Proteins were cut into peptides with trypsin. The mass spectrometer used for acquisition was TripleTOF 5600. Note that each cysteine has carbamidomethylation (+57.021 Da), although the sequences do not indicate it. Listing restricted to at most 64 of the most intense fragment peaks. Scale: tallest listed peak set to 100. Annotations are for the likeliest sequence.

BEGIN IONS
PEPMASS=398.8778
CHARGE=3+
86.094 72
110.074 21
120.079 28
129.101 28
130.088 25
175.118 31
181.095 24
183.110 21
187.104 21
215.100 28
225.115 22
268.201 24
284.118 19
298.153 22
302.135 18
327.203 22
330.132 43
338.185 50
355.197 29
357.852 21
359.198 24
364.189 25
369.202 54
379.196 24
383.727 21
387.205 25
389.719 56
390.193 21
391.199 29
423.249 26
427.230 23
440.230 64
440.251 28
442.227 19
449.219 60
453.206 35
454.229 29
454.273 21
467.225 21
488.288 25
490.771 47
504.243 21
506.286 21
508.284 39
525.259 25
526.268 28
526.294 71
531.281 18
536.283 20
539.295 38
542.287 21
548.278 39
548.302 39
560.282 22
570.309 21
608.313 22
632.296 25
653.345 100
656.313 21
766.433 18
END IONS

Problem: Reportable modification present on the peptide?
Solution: No modifications to list.

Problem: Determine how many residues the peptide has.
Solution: It contains 11 residues.

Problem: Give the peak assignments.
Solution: y6 at 653.35, imm L/I at 86.09, y4 at 440.23, y3 at 369.20, y9++ at 490.77, b3 at 330.13, y10++ at 548.28, y5 at 539.30, y1 at 175.12, b2 at 215.10, int. VIN at 327.20, y7++ at 383.73, b5 at 542.29, b6 at 656.31, int. DVIN at 442.23, a3 at 302.14, y7 at 766.43

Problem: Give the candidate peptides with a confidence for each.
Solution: VDDVINVAGHR (confident, 99%)

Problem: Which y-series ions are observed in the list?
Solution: y1, y3, y4, y5, y6, y7, y9 and y10.

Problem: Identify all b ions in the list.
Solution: b2, b3, b5 and b6.

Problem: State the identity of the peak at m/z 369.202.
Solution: The peak at m/z 369.202 is the ion y3, which here means the last 3 residues (GHR), charge 1+.